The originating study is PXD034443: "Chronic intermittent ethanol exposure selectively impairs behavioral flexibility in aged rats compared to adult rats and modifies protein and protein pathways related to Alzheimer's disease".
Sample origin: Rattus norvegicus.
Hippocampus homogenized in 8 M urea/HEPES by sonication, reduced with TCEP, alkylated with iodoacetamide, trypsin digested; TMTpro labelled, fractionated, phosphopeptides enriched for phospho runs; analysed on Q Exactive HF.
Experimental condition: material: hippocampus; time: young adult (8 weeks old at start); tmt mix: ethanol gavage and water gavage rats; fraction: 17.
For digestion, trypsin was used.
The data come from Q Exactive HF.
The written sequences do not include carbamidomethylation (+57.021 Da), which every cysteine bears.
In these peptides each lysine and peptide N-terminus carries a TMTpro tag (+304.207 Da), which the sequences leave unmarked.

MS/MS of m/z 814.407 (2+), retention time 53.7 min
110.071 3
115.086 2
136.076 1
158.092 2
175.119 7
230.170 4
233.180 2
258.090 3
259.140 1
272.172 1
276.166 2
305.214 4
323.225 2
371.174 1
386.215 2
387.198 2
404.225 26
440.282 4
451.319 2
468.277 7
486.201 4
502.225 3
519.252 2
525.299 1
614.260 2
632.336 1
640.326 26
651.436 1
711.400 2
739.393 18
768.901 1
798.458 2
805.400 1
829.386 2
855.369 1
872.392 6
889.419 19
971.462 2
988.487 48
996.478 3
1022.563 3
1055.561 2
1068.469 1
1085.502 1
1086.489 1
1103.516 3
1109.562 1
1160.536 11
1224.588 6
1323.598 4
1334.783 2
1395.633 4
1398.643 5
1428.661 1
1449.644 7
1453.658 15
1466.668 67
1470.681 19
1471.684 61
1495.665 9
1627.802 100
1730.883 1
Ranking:
  YGDVPCLDQTR [0.99]
Modifications: only the fixed ones; Formula: C63[13C]7H111N17[15N]2O23S; Monoisotopic mass: 1626.7996 Da; Bonds covered: 9 of 10; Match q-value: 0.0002; Precursor neutral mass: 1626.799 Da
Assigned peaks:
* 136.076 = immonium Y
* 158.092 = y1-NH3
* 175.119 = y1
* 259.140 = y2-NH3
* 276.166 = y2
* 305.214 = tag ion
* 371.174 = int PCL
* 386.215 = y3-H2O
* 387.198 = y3-NH3
* 404.225 = y3
* 440.282 = a1
* 468.277 = b1
* 486.201 = int PCLD
* 502.225 = y4-NH3
* 519.252 = y4
* 525.299 = b2
* 614.260 = int PCLDQ
* 632.336 = y5
* 640.326 = b3
* 711.400 = a4
* 739.393 = b4
* 805.400 = prec-H2O++
* 872.392 = y7-NH3
* 889.419 = y7
* 971.462 = y8-NH3
* 988.487 = y8
* 996.478 = b6
* 1085.502 = y9-H2O
* 1086.489 = y9-NH3
* 1103.516 = y9
* 1109.562 = b7
* 1160.536 = y10
* 1224.588 = b8
* 1627.802 = prec